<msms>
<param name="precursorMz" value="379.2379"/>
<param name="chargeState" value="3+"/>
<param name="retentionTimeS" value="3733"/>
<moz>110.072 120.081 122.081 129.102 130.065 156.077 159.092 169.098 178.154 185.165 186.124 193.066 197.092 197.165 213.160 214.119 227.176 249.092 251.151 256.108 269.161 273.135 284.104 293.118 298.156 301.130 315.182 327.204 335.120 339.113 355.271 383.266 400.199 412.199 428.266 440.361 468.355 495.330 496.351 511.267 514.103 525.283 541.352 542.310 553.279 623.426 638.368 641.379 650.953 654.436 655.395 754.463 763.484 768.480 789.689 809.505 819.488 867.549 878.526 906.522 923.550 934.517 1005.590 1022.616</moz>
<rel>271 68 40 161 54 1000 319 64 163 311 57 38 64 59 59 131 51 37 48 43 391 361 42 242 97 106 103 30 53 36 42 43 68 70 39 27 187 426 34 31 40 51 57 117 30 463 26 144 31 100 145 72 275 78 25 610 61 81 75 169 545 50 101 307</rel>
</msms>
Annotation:
immonium H 110.072
y1 156.077
immonium W 159.092
a2 185.165
internal VN-CO 186.124
b2 213.160
internal VN 214.119
internal LI 227.176
y2-H2O 251.151
y2 269.161
internal NW-CO 273.135
internal NW 301.130
internal WK 315.182
b3 327.204
internal KLI 355.271
internal VNW 400.199
internal WKL 428.266
internal KLIL 468.355
y4 495.330
internal WKLI 541.352
internal NWKL 542.310
y5 623.426
b5 641.379
b6 754.463
y6 809.505
b7 867.549
y7-NH3 906.522
y7 923.550
y8-NH3 1005.590
y8 1022.616
Leading candidate: IVNWKLILH
Match confidence: 99%
Chemical formula: C56H90N14O11
Share of listed intensity explained: 73%
Cleavages seen: 8 of 8
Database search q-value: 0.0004
Taxon: Homo sapiens
Stretches of unproven order: none

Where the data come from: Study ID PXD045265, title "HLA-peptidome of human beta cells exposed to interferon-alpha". Species sampled: Homo sapiens. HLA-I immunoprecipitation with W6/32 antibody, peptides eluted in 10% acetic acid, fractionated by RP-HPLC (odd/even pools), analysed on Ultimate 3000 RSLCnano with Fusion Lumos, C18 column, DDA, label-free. Prep note: protease digestion skipped.